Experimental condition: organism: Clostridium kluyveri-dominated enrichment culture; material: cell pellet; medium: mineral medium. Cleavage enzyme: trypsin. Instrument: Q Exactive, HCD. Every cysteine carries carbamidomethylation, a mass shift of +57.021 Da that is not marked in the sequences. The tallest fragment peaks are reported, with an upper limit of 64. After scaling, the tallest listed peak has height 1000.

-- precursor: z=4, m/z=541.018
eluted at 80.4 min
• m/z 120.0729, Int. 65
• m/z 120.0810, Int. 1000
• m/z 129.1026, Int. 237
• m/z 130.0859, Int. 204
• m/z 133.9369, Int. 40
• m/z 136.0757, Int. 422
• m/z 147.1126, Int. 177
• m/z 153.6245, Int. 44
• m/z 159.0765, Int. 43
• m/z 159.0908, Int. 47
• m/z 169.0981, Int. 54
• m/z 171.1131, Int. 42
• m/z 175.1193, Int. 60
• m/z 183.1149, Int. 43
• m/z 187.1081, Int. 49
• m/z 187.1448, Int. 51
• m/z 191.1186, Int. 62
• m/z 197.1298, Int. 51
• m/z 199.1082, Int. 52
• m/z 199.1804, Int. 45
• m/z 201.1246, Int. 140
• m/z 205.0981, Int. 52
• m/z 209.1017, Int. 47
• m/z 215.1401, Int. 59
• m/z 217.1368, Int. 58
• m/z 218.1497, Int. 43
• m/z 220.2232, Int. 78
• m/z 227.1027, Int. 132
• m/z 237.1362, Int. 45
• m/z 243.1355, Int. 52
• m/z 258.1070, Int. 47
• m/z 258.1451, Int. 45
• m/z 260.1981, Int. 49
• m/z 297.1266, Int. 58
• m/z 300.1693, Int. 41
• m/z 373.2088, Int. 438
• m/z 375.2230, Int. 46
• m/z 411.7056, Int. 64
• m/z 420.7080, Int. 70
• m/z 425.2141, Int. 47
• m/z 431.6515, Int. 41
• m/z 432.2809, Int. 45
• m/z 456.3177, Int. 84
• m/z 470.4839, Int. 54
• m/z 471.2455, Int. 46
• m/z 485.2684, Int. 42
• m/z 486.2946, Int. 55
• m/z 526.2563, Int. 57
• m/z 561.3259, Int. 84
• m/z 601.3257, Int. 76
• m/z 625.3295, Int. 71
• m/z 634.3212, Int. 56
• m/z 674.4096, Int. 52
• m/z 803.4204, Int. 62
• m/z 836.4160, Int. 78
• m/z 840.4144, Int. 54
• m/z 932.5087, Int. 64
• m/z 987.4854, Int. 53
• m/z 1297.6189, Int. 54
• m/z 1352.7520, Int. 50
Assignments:
120.08	imm. F
129.10	y1-H2O
130.09	y1-NH3
147.11	y1
183.11	int. TV-H2O
187.11	y3(2+)
187.14	int. IT-CO
197.13	int. IT-H2O
199.11	int. PE-CO
201.12	int. TV
215.14	int. IT
227.10	int. PE
243.14	int. EI
258.15	y2-H2O
373.21	y3
411.71	b7-H2O(2+)
420.71	b7(2+)
425.21	b3
486.29	y4
526.26	b4
601.33	y5
625.33	b5
803.42	y7
840.41	b7
987.49	b8
Candidate sequences: {"RHMTVNTFEEITTDIPEK": "confident, 99%"}
Bonds covered: 10 of 17
Neutral mass: 2160.043 Da
Order not shown by the fragments: R1-M3, N6-T7, E9-I11, P16-E17